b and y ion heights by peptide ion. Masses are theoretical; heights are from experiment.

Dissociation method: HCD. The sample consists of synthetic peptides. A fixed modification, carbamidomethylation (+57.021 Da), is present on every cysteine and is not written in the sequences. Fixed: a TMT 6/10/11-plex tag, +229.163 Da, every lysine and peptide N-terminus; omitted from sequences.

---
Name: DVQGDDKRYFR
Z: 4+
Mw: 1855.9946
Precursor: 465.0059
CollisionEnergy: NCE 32
Mz: [175.119, 322.187, 333.541, 345.197, 371.884, 444.266, 485.251, 499.809, 504.942, 561.635, 572.324, 744.373, 859.399]
ab: [51, 26, 999, 179, 333, 128, 77, 26, 179, 77, 51, 154, 230]
ann: ["y1+", "y2+", "y5+++", "b1+", "y6+++", "b2+", "y3+", "y5++", "y10+++", "b10+++", "b3+", "b5+", "b6+"]

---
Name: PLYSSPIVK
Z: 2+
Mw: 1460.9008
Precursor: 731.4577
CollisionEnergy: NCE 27
Mz: [376.276, 440.307, 475.344, 603.370, 685.481, 690.402, 772.513, 777.434, 859.545, 987.571, 1022.608, 1086.640, 1135.692]
ab: [909, 839, 230, 749, 999, 390, 490, 709, 689, 160, 470, 360, 90]
ann: ["y1+", "b2+", "y2+", "b3+", "y4+", "b4+", "y5+", "b5+", "y6+", "b7+", "y7+", "b8+", "y8+"]

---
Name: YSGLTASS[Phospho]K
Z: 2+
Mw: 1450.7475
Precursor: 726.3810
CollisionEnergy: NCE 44
Mz: [376.276, 393.234, 480.266, 537.287, 650.371, 751.419, 822.456, 909.488]
ab: [589, 949, 579, 999, 789, 659, 270, 80]
ann: ["y1+", "b1+", "b2+", "b3+", "b4+", "b5+", "b6+", "b7+"]

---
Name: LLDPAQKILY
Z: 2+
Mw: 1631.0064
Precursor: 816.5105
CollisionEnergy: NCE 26
Mz: [343.254, 456.338, 571.365, 612.889, 669.431, 725.974, 739.455, 765.507, 867.514, 893.566, 1061.656, 1176.683, 1289.767]
ab: [100, 90, 859, 120, 350, 509, 30, 40, 30, 20, 999, 120, 120]
ann: ["b1+", "b2+", "b3+", "b7++", "b8++", "b9++", "b5+", "y4+", "b6+", "y5+", "y7+", "y8+", "y9+"]

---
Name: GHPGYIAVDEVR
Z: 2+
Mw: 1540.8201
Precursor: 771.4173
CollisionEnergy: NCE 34
Mz: [175.119, 274.187, 287.192, 403.230, 424.251, 427.740, 463.258, 512.792, 570.306, 578.325, 617.325, 634.827, 688.362, 741.388, 801.446, 854.472, 925.509, 964.510, 1021.531, 1024.578, 1118.584, 1139.605, 1255.643, 1268.647, 1367.716]
ab: [360, 579, 330, 480, 989, 150, 200, 40, 110, 40, 50, 110, 100, 130, 80, 120, 90, 50, 120, 70, 999, 210, 70, 150, 50]
ann: ["y1+", "y2+", "b1+", "y3+", "b2+", "b6++", "b7++", "b8++", "b9++", "b4+", "y5+", "b10++", "y6+", "b5+", "y7+", "b6+", "b7+", "y8+", "y9+", "b8+", "y10+", "b9+", "y11+", "b10+", "b11+"]

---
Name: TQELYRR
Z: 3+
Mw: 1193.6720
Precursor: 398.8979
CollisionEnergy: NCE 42
Mz: [175.119, 247.645, 304.187, 331.218, 368.709, 432.738, 459.276, 494.283, 588.319]
ab: [999, 30, 180, 400, 20, 60, 370, 40, 290]
ann: ["y1+", "y3++", "y4++", "b1+", "y5++", "y6++", "b2+", "y3+", "b3+"]